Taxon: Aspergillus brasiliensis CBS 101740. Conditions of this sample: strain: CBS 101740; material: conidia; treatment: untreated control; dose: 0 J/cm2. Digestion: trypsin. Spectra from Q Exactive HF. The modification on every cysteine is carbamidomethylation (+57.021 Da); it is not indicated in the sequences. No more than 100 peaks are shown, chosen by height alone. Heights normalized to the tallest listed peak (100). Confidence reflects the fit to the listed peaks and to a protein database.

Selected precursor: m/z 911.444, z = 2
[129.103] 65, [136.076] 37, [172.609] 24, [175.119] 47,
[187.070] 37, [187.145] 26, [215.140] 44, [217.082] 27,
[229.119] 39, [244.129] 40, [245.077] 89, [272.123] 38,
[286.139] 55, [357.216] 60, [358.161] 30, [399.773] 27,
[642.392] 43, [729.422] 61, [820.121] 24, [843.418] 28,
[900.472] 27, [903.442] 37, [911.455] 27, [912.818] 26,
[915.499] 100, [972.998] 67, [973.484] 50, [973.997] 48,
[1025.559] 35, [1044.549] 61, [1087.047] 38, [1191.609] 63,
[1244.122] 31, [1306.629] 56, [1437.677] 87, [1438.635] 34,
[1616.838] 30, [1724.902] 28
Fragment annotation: 175.119 (y1 +R), 642.392 (y6), 729.422 (y7 +S), 915.499 (y8 +W), 1044.549 (y9 +E), 1191.609 (y10 +F), 1306.629 (y11 +D), 1437.677 (y12 +M), 229.119 (b2 +ID), 286.139 (b3 +G), 272.123 (internal-DGV)
Assignment: IDGVMDFEWSPATVVR (confidence 99%)
Modifications: none
Theoretical neutral mass: 1820.8767 Da
Share of listed intensity explained: 39%
Bond coverage: 10 of 15
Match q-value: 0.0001
Measured neutral mass: 1820.873 Da
Order not shown by the fragments: I1-D2, P11-V15